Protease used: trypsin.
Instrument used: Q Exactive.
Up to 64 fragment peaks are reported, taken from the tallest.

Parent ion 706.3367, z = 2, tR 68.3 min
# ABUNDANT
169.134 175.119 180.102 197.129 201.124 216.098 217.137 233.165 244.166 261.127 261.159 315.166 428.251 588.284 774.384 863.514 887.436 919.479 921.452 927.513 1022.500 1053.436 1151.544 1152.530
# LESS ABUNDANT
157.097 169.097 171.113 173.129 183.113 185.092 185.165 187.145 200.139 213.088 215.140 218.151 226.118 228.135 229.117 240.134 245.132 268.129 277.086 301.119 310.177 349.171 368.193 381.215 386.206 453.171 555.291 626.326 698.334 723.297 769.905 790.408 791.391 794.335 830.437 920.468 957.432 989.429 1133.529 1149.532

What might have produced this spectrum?
IM[Oxidation]ETFSVC[Carbamidomethyl]PSPK
Match confidence: high
Competing matches: none close

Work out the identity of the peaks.
b2-CH4SO at 197.129, y2 at 244.166, b2 at 261.127, y4 at 428.251, y5 at 588.284, y7 at 774.384, y8 at 921.452, y9 at 1022.500, y10-H2O at 1133.529, y10 at 1151.544

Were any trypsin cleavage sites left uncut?
Missed sites: 0.

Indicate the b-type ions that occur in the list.
b2.

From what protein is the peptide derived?
Tubulin beta chain (A1YZ12), residues 148 to 159.